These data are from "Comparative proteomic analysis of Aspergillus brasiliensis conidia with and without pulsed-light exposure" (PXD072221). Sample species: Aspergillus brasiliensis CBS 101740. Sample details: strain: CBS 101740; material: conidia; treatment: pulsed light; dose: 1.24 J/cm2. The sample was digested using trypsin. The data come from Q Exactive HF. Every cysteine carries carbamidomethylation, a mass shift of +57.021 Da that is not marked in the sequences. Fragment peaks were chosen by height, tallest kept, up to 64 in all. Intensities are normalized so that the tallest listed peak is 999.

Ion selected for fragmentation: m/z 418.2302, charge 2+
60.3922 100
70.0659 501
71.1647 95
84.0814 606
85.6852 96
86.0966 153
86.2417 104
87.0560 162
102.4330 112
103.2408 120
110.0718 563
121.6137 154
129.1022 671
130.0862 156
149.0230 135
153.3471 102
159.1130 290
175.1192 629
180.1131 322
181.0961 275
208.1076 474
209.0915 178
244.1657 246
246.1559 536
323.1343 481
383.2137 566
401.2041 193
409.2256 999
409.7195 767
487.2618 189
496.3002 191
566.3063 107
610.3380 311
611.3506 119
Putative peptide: QPNLHAR [secure, 98%]
Mods: none; Chemical formula: C35H58N14O10; Monoisotopic mass: 834.4460 Da; Backbone bonds with an ion: 5 of 6; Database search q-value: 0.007; Protein match: Mitochondrial outer membrane protein porin (ASPBRDRAFT_31085, A0A1L9UIC0)
What each peak is: 175.1192 y1; 246.1559 y2; 383.2137 y3; 496.3002 y4; 610.3380 y5; 208.1076 b2-18; 209.0915 b2-17; 323.1343 b3-17; 409.2256 p-18^2; 409.7195 p-17^2; 70.0659 immonium P; 86.0966 immonium L/I; 87.0560 immonium N; 110.0718 immonium H